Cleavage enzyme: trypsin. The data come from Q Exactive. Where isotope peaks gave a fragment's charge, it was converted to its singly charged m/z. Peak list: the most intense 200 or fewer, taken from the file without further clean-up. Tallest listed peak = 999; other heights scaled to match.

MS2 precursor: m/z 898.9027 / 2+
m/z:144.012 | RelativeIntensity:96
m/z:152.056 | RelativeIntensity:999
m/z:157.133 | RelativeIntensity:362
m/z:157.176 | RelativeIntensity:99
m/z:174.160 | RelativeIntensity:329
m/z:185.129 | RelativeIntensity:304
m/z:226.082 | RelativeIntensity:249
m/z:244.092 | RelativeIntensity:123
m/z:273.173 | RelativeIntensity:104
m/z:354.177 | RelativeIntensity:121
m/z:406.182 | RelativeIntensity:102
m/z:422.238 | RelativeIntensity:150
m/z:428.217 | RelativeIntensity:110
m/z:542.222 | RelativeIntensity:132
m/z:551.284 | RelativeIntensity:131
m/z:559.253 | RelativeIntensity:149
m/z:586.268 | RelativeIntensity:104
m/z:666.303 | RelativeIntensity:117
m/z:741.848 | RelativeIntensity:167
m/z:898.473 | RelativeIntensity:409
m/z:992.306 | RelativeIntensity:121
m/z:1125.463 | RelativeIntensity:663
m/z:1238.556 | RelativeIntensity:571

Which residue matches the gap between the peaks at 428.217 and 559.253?
Subtraction gives 131.036, which matches the residue mass of methionine (M) (131.040).

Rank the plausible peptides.
ALENMIENTDDEFQK (very high, 99%)

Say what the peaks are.
a2 = 157.133, b2 = 185.129, EN-H2O internal = 226.082, EN internal = 244.092, y3 = 422.238, b4 = 428.217, b5-NH3 = 542.222, y4 = 551.284, b5 = 559.253, y5 = 666.303, y9 = 1125.463, y10 = 1238.556

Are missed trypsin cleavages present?
It has none.

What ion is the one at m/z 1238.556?
For m/z 1238.556, the assignment is y10: the last 10 residues (IENTDDEFQK), charge 1+.

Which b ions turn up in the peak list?
b2, b4 and b5.